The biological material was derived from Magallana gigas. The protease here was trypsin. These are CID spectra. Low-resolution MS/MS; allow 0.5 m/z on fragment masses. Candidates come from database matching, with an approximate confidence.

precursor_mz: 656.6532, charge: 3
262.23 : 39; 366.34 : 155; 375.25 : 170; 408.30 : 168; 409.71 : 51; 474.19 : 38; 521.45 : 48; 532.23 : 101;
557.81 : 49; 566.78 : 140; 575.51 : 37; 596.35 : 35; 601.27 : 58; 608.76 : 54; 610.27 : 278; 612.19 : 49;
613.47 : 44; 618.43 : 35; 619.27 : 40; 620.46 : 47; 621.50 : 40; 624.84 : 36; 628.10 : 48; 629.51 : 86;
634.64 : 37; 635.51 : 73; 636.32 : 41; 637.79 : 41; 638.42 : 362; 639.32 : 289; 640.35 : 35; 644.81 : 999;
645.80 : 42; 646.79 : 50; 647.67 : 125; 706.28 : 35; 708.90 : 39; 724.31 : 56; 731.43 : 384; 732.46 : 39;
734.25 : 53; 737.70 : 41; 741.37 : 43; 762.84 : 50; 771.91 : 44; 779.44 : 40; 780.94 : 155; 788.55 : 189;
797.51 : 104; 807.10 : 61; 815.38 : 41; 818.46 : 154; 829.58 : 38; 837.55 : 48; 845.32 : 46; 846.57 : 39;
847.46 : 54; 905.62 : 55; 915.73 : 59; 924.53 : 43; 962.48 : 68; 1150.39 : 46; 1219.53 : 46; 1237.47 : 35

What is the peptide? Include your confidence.
#1 M[Oxidation]NIPFDLDTSSPLINM[Oxidation]K (prob. 0.99)

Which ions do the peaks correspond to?
| m/z | ion |
|---|---|
| 262.23 | b2 |
| 366.34 | y6 2+ |
| 375.25 | b3 |
| 408.30 | y3 |
| 521.45 | y4 |
| 532.23 | b9 2+ |
| 566.78 | b10-H2O 2+ |
| 610.27 | b11-H2O 2+ |
| 731.43 | y6 |
| 732.46 | y6 iso1 |
| 780.94 | b14 2+ |
| 788.55 | y14-H2O 2+ |
| 797.51 | y14 2+ |
| 818.46 | y7 |
| 847.46 | b7 |
| 905.62 | y8 |
| 962.48 | b8 |
| 1219.53 | b11-H2O |

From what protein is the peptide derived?
Propionyl-CoA carboxylase alpha chain, mitochondrial (A0A8W8IXM5), residues 583 to 599 (not unique: other genes encoding it, 1).

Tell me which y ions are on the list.
y3, y4, y6, y7, y8 and y14.

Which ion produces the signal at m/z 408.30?
That's y3 at m/z 408.30, in other words the last 3 residues (NMK), charge 1+.

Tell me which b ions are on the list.
b2, b3, b7, b8, b9 and b14.